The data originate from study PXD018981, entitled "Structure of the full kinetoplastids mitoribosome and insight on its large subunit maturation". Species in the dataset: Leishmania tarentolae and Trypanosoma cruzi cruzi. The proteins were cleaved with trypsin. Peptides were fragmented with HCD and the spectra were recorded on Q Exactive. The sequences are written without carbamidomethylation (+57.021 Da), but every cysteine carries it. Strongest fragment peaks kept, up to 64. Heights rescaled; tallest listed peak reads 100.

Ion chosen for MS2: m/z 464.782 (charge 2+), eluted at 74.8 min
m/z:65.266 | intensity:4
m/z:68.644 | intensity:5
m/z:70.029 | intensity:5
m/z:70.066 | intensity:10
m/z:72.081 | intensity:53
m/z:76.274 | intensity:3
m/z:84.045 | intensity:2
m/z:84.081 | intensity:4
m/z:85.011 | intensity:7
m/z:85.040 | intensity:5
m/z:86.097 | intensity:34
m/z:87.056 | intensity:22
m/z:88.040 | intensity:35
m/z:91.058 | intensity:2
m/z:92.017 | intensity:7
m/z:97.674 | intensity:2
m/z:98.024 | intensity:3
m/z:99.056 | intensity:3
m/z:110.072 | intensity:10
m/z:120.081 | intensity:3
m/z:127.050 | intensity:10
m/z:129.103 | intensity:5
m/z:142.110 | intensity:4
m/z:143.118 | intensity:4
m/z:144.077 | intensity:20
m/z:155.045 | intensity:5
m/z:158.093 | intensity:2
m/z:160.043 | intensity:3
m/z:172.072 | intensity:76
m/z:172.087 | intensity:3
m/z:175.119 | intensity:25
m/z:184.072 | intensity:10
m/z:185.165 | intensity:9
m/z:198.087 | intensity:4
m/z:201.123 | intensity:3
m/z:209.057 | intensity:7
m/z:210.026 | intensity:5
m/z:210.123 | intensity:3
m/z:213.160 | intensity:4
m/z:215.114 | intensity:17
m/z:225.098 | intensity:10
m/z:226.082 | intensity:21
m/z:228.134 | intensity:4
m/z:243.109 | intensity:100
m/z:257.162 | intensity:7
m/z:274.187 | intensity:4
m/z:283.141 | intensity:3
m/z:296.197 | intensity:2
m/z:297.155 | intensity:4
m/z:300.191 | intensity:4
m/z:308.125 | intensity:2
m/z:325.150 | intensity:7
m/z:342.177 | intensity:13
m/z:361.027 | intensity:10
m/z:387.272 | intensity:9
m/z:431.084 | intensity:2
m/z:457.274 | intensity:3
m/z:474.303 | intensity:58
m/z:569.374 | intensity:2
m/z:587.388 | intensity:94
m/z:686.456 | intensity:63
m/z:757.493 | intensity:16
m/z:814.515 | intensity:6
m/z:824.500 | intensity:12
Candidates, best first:
1. NGAVISLVR | secure
Mods: none
Molecular formula: C40H73N13O12
Calculated mass: 927.5502 Da
Share of listed intensity explained: 77%
Bond coverage: 8 of 8
From protein: Uncharacterized protein (LtaPh_3652000, A0A640L1E4)
Residues: 334-342
Protein's organism: Leishmania tarentolae
Measured neutral mass: 927.549 Da
Ion assignments:
* 72.081 = immonium V
* 86.097 = immonium L/I
* 87.056 = a1
* 144.077 = a2
* 155.045 = b2-NH3
* 158.093 = y1-NH3
* 172.072 = b2
* 175.119 = y1
* 185.165 = internal VI-CO
* 201.123 = internal IS
* 213.160 = internal VI
* 215.114 = a3
* 225.098 = b3-H2O
* 226.082 = b3-NH3
* 228.134 = internal GAV
* 243.109 = b3
* 257.162 = y2-NH3
* 274.187 = y2
* 300.191 = internal VIS
* 325.150 = b4-NH3
* 342.177 = b4
* 387.272 = y3
* 457.274 = y4-NH3
* 474.303 = y4
* 569.374 = y5-H2O
* 587.388 = y5
* 686.456 = y6
* 757.493 = y7
* 814.515 = y8